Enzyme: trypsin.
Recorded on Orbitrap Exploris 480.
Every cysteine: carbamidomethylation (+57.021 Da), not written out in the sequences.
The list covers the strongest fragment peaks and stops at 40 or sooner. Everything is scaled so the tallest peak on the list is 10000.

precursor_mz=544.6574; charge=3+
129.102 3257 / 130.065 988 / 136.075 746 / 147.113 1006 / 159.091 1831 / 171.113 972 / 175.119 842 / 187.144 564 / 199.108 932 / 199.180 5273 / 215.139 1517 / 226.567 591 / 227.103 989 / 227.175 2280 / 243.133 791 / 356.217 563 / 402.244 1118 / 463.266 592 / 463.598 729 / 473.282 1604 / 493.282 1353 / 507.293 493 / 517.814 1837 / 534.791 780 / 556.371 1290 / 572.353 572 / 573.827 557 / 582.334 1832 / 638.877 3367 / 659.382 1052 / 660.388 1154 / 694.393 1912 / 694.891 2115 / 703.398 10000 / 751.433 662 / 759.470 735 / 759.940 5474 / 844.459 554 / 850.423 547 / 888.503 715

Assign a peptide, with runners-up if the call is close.
ILEIEHLLDRKPR 99%

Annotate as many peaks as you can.
175.119  y(1) +R
556.371  y(4) +RKP
517.814  y(8)^2+
582.334  y(9)^2+ +E
638.877  y(10)^2+ +I
703.398  y(11)^2+ +E
759.940  y(12)^2+ +L
227.175  b(2) +IL
356.217  b(3) +E
573.827  y(9)-NH3^2+
694.393  y(11)-H2O^2+
694.891  y(11)-NH3^2+
751.433  y(12)-NH3^2+
199.180  a(2)
215.139  LE-CO internal
243.133  LE internal
Probably mixed in: KIPEGCTWSVAGIGR, 3+, precursor 544.28. Ions: y(4) 402.244, y(5) 473.282, y(6) 572.353, y(7) 659.382